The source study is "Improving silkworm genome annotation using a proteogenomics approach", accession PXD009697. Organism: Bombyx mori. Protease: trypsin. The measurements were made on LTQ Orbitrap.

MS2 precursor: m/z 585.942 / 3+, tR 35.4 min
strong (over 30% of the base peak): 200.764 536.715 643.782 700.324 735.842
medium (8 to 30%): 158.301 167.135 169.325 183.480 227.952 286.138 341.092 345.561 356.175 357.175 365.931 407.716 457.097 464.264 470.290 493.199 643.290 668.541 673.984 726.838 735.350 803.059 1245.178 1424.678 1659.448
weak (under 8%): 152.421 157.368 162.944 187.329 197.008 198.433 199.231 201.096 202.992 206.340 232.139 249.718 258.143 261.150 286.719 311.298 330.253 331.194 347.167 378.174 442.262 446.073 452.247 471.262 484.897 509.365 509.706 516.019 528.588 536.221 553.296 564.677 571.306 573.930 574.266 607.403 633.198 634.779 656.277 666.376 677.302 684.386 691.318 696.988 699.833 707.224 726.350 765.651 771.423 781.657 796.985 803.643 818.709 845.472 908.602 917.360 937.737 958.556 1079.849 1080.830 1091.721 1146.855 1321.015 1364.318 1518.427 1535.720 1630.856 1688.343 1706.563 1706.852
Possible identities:
1) DGLALTLSN(deam)DVHGN(deam)DGR (good, 95%)
Calculated mass: 1754.8071 Da | Explained intensity: 39% | Bond coverage: 11 of 16 | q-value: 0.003 | Measured neutral mass: 1754.804 Da | Residues whose order the peaks leave open: D1-G2, N9-D10, H12-N14, G16-R17
Interpreted peaks:
232.139  y2
347.167  y3
656.277  y6
378.174  y7++
493.199  y9++
536.715  y10++
643.782  y12++
700.324  y13++
735.842  y14++
528.588  y15+++
286.138  b3
357.175  b4
571.306  b6
684.386  b7
771.423  b8
634.779  y12-H2O++
691.318  y13-H2O++
726.838  y14-H2O++
452.247  b5-H2O
553.296  b6-H2O
666.376  b7-H2O
258.143  a3